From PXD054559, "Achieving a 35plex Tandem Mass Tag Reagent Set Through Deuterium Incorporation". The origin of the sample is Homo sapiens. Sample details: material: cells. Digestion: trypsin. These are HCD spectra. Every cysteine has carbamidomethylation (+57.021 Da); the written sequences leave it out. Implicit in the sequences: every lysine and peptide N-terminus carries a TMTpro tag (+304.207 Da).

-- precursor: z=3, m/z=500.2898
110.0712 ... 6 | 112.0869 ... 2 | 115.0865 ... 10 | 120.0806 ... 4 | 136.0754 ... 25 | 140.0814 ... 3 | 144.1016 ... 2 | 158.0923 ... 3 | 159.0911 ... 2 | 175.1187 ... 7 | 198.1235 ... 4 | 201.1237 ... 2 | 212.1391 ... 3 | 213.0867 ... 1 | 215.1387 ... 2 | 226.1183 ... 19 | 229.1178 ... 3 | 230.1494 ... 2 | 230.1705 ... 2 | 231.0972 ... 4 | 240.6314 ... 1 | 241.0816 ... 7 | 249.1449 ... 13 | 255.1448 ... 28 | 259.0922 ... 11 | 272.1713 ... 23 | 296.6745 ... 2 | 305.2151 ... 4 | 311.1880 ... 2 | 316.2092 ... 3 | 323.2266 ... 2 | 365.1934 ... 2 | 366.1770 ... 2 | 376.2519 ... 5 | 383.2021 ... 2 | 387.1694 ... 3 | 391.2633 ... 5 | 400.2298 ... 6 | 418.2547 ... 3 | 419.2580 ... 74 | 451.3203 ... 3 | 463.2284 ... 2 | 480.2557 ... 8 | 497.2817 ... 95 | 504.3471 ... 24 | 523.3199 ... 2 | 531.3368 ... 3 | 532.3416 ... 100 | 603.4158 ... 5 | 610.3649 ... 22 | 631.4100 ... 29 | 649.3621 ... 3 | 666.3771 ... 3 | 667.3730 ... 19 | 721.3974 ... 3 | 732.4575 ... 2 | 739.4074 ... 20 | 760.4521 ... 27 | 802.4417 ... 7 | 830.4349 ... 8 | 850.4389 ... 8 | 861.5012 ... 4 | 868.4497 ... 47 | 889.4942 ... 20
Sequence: NLVEELPQPR
Match confidence: 0.99
Modified residues: only the fixed ones
Precursor mass error: -0.0 ppm
Backbone bonds with an ion: 9 of 9
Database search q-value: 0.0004
Protein: Large ribosomal subunit protein uL13m (MRPL13, Q9BYD1)
Protein positions: 140-149
Neutral mass: 1497.848 Da
Residues the ladder does not order: none
Ions assigned: 112.0869 [imm R-NH3], 158.0923 [y1-NH3], 175.1187 [y1], 198.1235 [internal-PQ-CO], 201.1237 [internal-VE-CO], 226.1183 [internal-PQ], 229.1178 [internal-VE], 231.0972 [internal-EE-CO], 240.6314 [y4-NH3++], 241.0816 [internal-EE-H2O], 249.1449 [y4++], 255.1448 [y2-NH3], 259.0922 [internal-EE], 272.1713 [y2], 305.2151 [intact tag], 383.2021 [y3-NH3], 391.2633 [a1], 400.2298 [y3], 419.2580 [b1], 480.2557 [y4-NH3], 497.2817 [y4], 504.3471 [a2], 532.3416 [b2], 603.4158 [a3], 610.3649 [y5], 631.4100 [b3], 721.3974 [y6-H2O], 732.4575 [a4], 739.4074 [y6], 760.4521 [b4], 850.4389 [y7-H2O], 861.5012 [a5], 868.4497 [y7], 889.4942 [b5]